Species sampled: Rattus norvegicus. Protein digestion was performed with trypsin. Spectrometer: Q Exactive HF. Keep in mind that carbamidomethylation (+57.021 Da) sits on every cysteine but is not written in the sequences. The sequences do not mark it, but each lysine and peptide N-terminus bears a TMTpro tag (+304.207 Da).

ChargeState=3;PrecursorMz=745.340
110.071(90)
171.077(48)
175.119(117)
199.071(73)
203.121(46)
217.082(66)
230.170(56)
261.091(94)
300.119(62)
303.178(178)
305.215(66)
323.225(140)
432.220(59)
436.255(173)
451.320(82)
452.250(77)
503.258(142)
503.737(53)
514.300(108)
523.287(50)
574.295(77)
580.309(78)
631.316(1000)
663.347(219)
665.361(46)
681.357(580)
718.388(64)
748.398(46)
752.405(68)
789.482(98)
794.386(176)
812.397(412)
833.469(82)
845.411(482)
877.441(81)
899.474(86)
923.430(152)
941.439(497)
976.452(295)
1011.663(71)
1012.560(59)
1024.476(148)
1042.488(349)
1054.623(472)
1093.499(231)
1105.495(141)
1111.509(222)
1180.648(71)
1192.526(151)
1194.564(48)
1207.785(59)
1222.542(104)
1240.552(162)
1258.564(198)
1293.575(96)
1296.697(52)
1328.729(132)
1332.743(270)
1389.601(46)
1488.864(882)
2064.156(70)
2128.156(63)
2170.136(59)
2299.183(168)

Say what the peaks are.
  631.32 y_6
  681.36 b_4
  941.44 b_6
  845.41 y_8
  812.40 b_5
  1042.49 b_7
  976.45 y_9
  1111.51 b_8-H2O
  663.35 b_4-H2O
  1258.56 b_9
  303.18 y_2
  794.39 b_5-H2O
  1240.55 b_9-H2O
  923.43 b_6-H2O
  1192.53 y_11
  1024.48 b_7-H2O
  503.26 y_4
  1105.50 y_10
  175.12 y_1
  1293.58 y_12
  261.09 int(ME)
  877.44 b_6-CH4SO
  580.31 b_3
  574.30 y_5
  452.25 b_1
  199.07 int(SE-H2O)
  305.22 whole tag
  217.08 int(SE)
  432.22 y_3
  523.29 b_2
  1194.56 b_9-CH4SO
  748.40 b_5-CH4SO
  1389.60 b_10

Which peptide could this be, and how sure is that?
M[Oxidation]AGTMETSEMVN[Deamidated]GAAEQR
Conf.: 98%
Runners-up: none

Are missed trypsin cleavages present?
No missed cleavages.

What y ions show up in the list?
y1, y2, y3, y4, y5, y6, y8, y9, y10, y11 and y12.

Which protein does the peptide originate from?
Spectrin beta chain (Sptbn1, A6JQC5), residues 2140 to 2157.

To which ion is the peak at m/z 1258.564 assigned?
That's b_9 at m/z 1258.564, in other words the first 9 residues (MAGTMETSE), charge 1+.